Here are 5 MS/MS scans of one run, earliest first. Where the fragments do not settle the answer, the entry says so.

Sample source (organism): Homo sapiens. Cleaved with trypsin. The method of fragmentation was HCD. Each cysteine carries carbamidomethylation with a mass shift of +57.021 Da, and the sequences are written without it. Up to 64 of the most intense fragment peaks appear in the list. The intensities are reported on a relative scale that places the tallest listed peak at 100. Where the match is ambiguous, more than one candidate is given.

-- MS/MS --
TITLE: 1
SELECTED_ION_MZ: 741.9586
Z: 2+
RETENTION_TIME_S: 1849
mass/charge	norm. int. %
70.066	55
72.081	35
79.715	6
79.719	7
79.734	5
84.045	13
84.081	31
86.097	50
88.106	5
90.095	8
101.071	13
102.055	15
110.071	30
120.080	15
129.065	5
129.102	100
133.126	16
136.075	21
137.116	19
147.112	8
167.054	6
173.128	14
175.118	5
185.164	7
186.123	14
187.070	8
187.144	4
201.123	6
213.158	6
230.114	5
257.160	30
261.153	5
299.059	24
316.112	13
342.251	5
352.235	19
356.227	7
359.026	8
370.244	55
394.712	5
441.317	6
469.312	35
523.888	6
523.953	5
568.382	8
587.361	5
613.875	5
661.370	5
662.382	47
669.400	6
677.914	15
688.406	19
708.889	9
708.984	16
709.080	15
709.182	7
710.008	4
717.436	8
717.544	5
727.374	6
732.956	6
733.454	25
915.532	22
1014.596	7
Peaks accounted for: y1 +K 147.112, y2 +N 261.153, y5 +GRL 587.361, y6 +T 688.406, y8 +NL 915.532, y9 +V 1014.596, y11++ +IV 613.875, b2 +AG 129.065, b3 +K 257.160, b4 +I 370.244, b5 +V 469.312, b6 +V 568.382, y1-H2O 129.102, y3-H2O 356.227, b4-H2O 352.235, a2 101.071, a4 342.251, a5 441.317, precursor-H2O++ 732.956, imm(V) 72.081, imm(K-NH3) 84.081, imm(L/I) 86.097
Likeliest peptide: AGKIVVNLTGRLNK (prob. 99%)
Precursor mass error: -1.0 ppm | Species: Homo sapiens | Observed mass: 1481.903 Da

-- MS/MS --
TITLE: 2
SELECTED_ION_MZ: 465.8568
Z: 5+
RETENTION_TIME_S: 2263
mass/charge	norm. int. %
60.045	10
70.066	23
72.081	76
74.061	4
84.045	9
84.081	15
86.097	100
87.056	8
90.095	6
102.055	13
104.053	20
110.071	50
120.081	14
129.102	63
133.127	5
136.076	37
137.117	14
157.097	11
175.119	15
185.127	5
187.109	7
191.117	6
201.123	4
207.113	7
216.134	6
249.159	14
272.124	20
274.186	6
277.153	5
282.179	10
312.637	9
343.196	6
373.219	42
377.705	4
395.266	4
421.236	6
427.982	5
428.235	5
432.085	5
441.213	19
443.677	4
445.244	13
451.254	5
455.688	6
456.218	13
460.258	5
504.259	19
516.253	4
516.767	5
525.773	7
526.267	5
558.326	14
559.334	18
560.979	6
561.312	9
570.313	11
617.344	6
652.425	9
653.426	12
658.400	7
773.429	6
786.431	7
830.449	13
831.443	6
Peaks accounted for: y1 +R 175.119, y3 +PT 373.219, y4 +M 504.259, y5 +L 617.344, y6++ +H 377.705, y8++ +YN 516.253, b2 +SK 216.134, b13++ 786.431, b14+++ +H 570.313, a1 60.045, imm(P) 70.066, imm(V) 72.081, imm(T) 74.061, imm(K-NH3) 84.081, imm(L/I) 86.097, imm(N) 87.056, imm(M) 104.053, imm(H) 110.071, imm(F) 120.081, imm(Y) 136.076
Likeliest peptide: SKIKSFVKVYNYNHLMPTR (prob. 90%)
Precursor mass error: +0.5 ppm | Species: Homo sapiens | Observed mass: 2324.248 Da

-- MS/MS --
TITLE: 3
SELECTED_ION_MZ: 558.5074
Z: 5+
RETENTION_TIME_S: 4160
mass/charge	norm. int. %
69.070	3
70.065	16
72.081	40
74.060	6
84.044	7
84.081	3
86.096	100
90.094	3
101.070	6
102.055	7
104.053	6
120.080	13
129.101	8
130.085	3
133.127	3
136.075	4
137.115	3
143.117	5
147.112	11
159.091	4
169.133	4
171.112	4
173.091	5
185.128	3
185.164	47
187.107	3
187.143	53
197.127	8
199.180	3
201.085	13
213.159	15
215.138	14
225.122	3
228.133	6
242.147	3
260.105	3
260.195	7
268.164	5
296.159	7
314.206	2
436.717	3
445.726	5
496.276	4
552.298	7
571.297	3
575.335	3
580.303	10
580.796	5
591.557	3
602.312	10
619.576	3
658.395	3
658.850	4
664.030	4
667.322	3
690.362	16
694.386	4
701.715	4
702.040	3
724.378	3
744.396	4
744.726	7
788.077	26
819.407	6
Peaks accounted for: y1 +K 147.112, y1++ 74.060, y5 658.395, y7++ +WF 496.276, y9++ +PD 602.312, y10++ +I 658.850, y16+++ 701.715, y17+++ +Q 744.396, y18+++ +M 788.077, b2 +VI 213.159, b3 +T 314.206, y1-H2O 129.101, y1-NH3 130.085, a2 185.164, int IT-CO 187.143, int IT-H2O 197.127, int IT 215.138, int LN 228.133, int MQ 260.105, imm(P) 70.065, imm(V) 72.081, imm(Q-NH3) 84.044, imm(K-NH3) 84.081, imm(L/I) 86.096, imm(Q) 101.070, imm(M) 104.053, imm(F) 120.080, imm(Y) 136.075, imm(W) 159.091, y17+++ isotope 744.726
Likeliest peptide: VITIMQNPRQYKIPDWFLNRQK (prob. 90%)
Precursor mass error: -0.0 ppm | Species: Homo sapiens | Observed mass: 2787.501 Da

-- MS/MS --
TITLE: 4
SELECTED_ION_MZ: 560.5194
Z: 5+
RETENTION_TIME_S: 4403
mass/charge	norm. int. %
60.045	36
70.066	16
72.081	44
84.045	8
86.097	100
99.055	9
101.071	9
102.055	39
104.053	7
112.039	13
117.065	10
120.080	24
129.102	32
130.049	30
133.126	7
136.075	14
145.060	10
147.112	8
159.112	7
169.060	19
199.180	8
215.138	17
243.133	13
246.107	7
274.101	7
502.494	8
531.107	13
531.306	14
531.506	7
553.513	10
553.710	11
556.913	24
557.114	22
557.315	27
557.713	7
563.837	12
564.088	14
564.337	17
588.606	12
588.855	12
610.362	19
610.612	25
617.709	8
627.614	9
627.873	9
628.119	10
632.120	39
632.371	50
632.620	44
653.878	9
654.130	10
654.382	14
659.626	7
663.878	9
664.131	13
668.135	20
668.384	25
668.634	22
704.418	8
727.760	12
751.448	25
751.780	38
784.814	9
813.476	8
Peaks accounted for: y1 +K 147.112, y16+++ 617.709, y19+++ +AMK 727.760, y20+++ +A 751.448, y22+++ +SV 813.476, b1 +[Acetyl]-S 130.049, b3 +GS 274.101, y1-H2O 129.102, b2-H2O 169.060, a1 102.055, a3 246.107, precursor-H2O^5 556.913, precursor-NH3^5 557.114, imm(S) 60.045, imm(V) 72.081, imm(E-H2O) 84.045, imm(L/I) 86.097, imm(Q) 101.071, imm(M) 104.053, precursor-NH3^5 isotope 557.315, y20+++ isotope 751.780
Likeliest peptide: [Acetyl]-SGSSSVAAMKKVVQQLRLEAGLNRVK (prob. 90%)
Precursor mass error: +0.4 ppm | Species: Homo sapiens | Observed mass: 2797.561 Da

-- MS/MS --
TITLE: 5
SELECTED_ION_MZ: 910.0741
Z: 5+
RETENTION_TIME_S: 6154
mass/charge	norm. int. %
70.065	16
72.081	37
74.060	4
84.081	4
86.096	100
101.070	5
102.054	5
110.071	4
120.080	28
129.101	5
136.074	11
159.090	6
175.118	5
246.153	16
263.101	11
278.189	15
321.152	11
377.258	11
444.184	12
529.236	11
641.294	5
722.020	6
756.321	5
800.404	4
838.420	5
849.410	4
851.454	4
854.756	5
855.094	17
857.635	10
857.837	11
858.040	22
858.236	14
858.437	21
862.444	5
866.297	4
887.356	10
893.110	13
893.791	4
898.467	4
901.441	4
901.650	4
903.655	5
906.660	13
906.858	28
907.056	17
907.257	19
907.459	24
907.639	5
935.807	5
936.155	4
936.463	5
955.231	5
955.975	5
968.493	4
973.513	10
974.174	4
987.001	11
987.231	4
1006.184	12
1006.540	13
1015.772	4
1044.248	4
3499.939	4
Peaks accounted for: y1 +R 175.118, y2 +A 246.153, y5 +HEE 641.294, y5++ 321.152, y6 +D 756.321, y7 +M 887.356, y7++ 444.184, y9++ +GI 529.236, y23+++ 854.756, y27+++ 1006.184, b2 +FD 263.101, y17-H2O++ 936.463, precursor-NH3^5 906.660, imm(P) 70.065, imm(V) 72.081, imm(T) 74.060, imm(K-NH3) 84.081, imm(L/I) 86.096, imm(Q) 101.070, imm(E) 102.054, imm(H) 110.071, imm(F) 120.080, imm(W) 159.090, precursor-NH3^5 isotope 906.858, precursor-NH3^5 2nd isotope 907.056, precursor-NH3^5 3rd isotope 907.257
Likeliest peptide: FDVQLKDLEKWQNNLLPSRQFGFIVLTTSAGIMDHEEAR (prob. 60%)
Observed mass: 4545.334 Da